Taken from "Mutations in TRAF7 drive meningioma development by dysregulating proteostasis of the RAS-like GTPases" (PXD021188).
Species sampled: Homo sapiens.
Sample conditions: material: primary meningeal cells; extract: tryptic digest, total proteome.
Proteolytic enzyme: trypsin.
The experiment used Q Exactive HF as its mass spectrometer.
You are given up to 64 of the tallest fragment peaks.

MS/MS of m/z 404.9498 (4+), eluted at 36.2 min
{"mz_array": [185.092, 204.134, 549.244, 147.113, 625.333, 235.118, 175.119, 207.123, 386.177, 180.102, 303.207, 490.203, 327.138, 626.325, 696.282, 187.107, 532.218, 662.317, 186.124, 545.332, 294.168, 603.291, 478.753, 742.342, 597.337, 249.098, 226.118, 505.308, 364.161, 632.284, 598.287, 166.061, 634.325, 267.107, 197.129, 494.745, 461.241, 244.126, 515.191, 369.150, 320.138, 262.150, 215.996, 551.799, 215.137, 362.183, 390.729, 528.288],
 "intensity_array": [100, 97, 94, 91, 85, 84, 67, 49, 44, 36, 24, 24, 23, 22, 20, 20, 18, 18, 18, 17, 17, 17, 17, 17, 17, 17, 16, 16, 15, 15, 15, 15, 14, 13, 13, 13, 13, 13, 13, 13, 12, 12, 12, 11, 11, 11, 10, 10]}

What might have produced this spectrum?
  NDRYIVNGSHEANK | 0.99

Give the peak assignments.
y1 (147.113), y2-NH3 (244.126), b3-NH3 (369.150), b3 (386.177), y4 (461.241), b4-NH3 (532.218), b4 (549.244), y5 (598.287), a5 (634.325), b5 (662.317), y7 (742.342)

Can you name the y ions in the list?
y1, y4, y5 and y7.

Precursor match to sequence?
The error is -0.1 ppm, given a calculated m/z of 404.9498.